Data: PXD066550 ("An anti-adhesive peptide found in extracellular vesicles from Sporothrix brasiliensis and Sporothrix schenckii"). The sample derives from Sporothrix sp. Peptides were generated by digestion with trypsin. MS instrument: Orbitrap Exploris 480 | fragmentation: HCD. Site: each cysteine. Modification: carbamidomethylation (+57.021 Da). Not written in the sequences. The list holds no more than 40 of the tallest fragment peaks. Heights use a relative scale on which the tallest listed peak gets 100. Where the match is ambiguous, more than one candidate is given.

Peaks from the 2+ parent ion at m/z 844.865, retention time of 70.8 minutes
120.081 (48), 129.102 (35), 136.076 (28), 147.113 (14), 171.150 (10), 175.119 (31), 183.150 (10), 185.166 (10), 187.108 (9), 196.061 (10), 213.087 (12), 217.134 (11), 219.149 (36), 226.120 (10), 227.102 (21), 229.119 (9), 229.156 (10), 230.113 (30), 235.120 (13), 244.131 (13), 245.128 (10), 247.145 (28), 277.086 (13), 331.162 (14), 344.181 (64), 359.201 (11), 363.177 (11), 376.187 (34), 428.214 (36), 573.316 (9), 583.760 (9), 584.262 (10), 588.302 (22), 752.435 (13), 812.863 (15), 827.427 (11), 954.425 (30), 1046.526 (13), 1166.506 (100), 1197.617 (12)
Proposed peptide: VFEM[+15.9949]PDGYNQMWR (0.90)
PTMs: oxidation on M4 | Elemental formula: C75H105N19O22S2 | Intensity explained: 47% | Bonds covered: 5 of 12 | Stretches of unproven order: V1-F2, P5-D6, G7-W12
Peak identities: 120.081 (immonium F), 136.076 (immonium Y), 175.119 (y1), 213.087 (PD internal), 219.149 (a2), 247.145 (b2), 277.086 (EM[+15.9949] internal), 376.187 (b3), 583.760 (y9^2+), 584.262 (y9^2+ 13C), 812.863 (p-CH4SO^2+), 954.425 (y7), 1166.506 (y9)